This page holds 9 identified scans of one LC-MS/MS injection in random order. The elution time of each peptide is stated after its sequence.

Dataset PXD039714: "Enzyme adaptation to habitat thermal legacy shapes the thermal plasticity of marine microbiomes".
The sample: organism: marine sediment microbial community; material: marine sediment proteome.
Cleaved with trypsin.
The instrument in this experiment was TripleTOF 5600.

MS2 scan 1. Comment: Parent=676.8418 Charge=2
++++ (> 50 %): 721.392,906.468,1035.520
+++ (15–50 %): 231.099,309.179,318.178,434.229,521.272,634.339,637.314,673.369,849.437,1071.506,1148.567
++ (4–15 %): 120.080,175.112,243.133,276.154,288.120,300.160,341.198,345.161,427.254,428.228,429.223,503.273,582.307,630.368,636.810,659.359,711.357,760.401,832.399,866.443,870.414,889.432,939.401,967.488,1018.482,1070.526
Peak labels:
* 434.23 = y4
* 521.27 = y5 +S
* 721.39 = y7 +SL
* 849.44 = y8 +Q
* 906.47 = y9 +G
* 1035.52 = y10 +E
* 318.18 = b3 +GFI
* 832.40 = y8-NH3
* 889.43 = y9-NH3
* 1018.48 = y10-NH3
* 243.13 = int IE
* 120.08 = immonium F
Peptide call: GFIEGQSLSGTTR [secure]
RT: 75.5 min

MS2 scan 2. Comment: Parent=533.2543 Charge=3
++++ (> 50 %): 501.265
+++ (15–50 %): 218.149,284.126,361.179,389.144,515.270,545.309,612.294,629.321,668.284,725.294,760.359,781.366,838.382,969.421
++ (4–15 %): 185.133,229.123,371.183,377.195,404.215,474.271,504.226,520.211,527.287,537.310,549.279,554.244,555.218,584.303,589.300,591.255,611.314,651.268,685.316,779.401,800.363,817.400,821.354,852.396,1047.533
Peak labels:
* 218.15 = y2 +AK
* 404.22 = y4 +AD
* 501.27 = y5 +P
* 629.32 = y6 +Q
* 760.36 = y7 +M
* 817.40 = y8 +G
* 554.24 = b5
* 668.28 = b6 +N
* 781.37 = b7 +I
* 838.38 = b8 +G
* 969.42 = b9 +M
* 611.31 = y6-H2O
* 612.29 = y6-NH3
* 800.36 = y8-NH3
* 651.27 = b6-NH3
* 821.35 = b8-NH3
Peptide call: IGDHMNIGMQPADAK [secure]
RT: 81.0 min

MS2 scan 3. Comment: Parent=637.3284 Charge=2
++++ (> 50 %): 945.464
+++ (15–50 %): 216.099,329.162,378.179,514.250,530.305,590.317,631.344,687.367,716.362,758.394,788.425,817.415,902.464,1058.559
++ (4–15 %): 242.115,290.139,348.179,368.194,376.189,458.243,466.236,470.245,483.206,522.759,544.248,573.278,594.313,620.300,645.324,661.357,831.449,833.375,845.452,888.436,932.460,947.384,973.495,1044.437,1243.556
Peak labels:
* 530.31 = y5
* 645.32 = y6 +D
* 716.36 = y7 +A
* 817.42 = y8 +T
* 888.44 = y9 +A
* 945.46 = y10 +G
* 1058.56 = y11 +L
* 216.10 = b2 +SQ
* 368.19 = b4-H2O
Peptide call: SQLGATADNAVAR [secure]
RT: 45.2 min

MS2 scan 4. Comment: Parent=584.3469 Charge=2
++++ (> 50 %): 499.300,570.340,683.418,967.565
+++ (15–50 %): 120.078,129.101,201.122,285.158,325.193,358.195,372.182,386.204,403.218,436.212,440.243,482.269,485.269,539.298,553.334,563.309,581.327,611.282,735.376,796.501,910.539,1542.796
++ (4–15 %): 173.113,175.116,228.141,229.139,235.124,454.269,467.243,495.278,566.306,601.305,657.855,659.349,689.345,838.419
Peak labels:
* 175.12 = y1 +R
* 499.30 = y4 +PLN
* 570.34 = y5 +A
* 683.42 = y6 +I
* 796.50 = y7 +L
* 910.54 = y8 +N
* 967.57 = y9 +G
* 201.12 = b2 +VT
* 372.18 = b4 +GN
* 485.27 = b5 +L
* 482.27 = y4-NH3
* 581.33 = b6-NH3
* 386.20 = int TGNL
Peptide call: VTGNLIAPLNR [secure]
RT: 93.5 min

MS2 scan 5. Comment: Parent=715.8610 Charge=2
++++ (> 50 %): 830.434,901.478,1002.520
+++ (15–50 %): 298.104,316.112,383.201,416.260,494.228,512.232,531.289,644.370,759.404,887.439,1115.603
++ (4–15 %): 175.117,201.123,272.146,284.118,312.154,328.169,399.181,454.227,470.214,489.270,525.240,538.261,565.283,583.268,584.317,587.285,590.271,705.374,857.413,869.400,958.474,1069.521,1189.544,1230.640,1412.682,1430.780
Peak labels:
* 175.12 = y1 +R
* 416.26 = y4 +AAV
* 531.29 = y5 +D
* 644.37 = y6 +L
* 759.40 = y7 +D
* 830.43 = y8 +A
* 901.48 = y9 +A
* 1002.52 = y10 +T
* 1115.60 = y11 +L
* 1230.64 = y12 +D
* 316.11 = b3 +EAD
* 298.10 = b3-H2O
* 512.23 = b5-H2O
* 583.27 = b6-H2O
Peptide call: EADLTAADLDAAVR [secure]
RT: 102.3 min

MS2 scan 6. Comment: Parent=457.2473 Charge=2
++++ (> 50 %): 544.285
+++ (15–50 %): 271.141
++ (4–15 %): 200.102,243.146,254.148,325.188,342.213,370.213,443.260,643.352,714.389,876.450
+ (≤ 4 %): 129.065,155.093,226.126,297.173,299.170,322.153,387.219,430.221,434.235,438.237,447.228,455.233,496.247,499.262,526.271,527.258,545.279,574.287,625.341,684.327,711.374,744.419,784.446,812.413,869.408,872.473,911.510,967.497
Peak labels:
* 447.23 = y4
* 544.29 = y5 +P
* 643.35 = y6 +V
* 714.39 = y7 +A
* 129.07 = b2 +AG
* 200.10 = b3 +A
* 271.14 = b4 +A
* 370.21 = b5 +V
* 625.34 = b8 +PSA
* 526.27 = y5-H2O
* 527.26 = y5-NH3
* 243.15 = a4
* 342.21 = a5
* 299.17 = int GAAV
Peptide call: AGAAVPSANR [secure]
RT: 19.0 min

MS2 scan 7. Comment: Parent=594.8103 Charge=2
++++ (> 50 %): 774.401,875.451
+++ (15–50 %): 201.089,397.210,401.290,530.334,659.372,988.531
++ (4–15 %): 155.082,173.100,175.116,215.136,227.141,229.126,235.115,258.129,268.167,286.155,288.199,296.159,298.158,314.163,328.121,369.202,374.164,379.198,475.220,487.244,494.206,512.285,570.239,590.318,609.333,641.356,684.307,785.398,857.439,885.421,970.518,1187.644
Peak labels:
* 175.12 = y1 +R
* 288.20 = y2 +L
* 401.29 = y3 +L
* 530.33 = y4 +E
* 659.37 = y5 +E
* 774.40 = y6 +D
* 875.45 = y7 +T
* 988.53 = y8 +L
* 201.09 = b2 +EA
* 641.36 = y5-H2O
* 857.44 = y7-H2O
* 970.52 = y8-H2O
* 296.16 = b3-H2O
* 397.21 = b4-H2O
Peptide call: EALTDEELLR [secure]
RT: 92.8 min

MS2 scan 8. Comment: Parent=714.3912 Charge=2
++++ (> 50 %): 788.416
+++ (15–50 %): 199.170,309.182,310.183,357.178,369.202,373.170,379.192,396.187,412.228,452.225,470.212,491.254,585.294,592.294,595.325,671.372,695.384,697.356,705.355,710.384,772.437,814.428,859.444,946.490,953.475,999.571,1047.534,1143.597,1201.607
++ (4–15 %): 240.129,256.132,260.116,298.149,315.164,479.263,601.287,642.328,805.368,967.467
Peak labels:
* 592.29 = y6
* 788.42 = y8 +PV
* 859.44 = y9 +A
* 946.49 = y10 +S
* 1047.53 = y11 +T
* 1201.61 = y13 +GP
* 373.17 = y4-NH3
* 357.18 = int PTSA
Peptide call: LLGPTSAPVTTADGK [secure]
RT: 75.2 min

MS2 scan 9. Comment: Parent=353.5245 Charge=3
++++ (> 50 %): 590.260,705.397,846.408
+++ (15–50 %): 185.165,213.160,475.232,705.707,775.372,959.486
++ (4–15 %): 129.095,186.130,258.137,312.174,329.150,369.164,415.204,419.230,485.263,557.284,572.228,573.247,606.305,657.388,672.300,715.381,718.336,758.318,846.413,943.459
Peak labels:
* 475.23 = y4
* 590.26 = y5 +D
* 718.34 = y6 +K
* 775.37 = y7 +G
* 846.41 = y8 +A
* 959.49 = y9 +L
* 213.16 = b2 +VL
* 312.17 = b7-H2O^2
* 185.17 = a2
Peptide call: VLAGKDGQDR [secure]
RT: 10.3 min